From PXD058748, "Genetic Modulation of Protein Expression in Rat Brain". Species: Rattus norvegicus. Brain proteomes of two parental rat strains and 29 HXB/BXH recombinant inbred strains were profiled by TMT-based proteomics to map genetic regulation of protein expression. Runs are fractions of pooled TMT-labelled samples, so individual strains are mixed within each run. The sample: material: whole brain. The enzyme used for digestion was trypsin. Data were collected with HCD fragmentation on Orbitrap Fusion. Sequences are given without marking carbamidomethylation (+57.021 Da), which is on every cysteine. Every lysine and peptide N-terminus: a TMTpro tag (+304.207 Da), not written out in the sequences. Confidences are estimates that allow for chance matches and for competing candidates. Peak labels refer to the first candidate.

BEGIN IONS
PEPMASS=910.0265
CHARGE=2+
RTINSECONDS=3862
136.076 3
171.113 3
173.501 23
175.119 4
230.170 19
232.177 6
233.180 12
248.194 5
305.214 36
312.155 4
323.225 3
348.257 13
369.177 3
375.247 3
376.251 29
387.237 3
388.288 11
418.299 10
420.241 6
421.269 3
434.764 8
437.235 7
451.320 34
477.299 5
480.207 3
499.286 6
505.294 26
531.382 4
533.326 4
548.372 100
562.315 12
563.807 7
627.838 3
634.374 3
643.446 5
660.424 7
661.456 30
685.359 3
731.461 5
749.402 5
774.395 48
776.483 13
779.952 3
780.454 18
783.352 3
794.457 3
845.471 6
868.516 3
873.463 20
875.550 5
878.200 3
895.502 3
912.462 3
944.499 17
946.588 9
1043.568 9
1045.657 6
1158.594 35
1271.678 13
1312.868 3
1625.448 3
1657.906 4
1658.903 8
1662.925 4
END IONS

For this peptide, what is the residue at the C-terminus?
Lysine, K.

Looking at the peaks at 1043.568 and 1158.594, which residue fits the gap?
The two peaks differ by 115.026; this matches aspartate (D), residue mass 115.027.

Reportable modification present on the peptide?
No, none.

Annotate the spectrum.
451.320 y1, 548.372 y2, 661.456 y3, 776.483 y4, 875.550 y5, 946.588 y6, 1045.657 y7, 376.251 b1, 505.294 b2, 562.315 b3, 774.395 b5, 873.463 b6, 944.499 b7, 1043.568 b8, 1158.594 b9, 1271.678 b10, 643.446 y3-H2O, 348.257 a1, 477.299 a2, 845.471 a6, 171.113 int VA, 312.155 int PDV, 369.177 int GPDV, 305.214 tag ion

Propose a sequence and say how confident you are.
AEGPDVAVDLPK, probability 0.99

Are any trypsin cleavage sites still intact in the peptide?
It has none.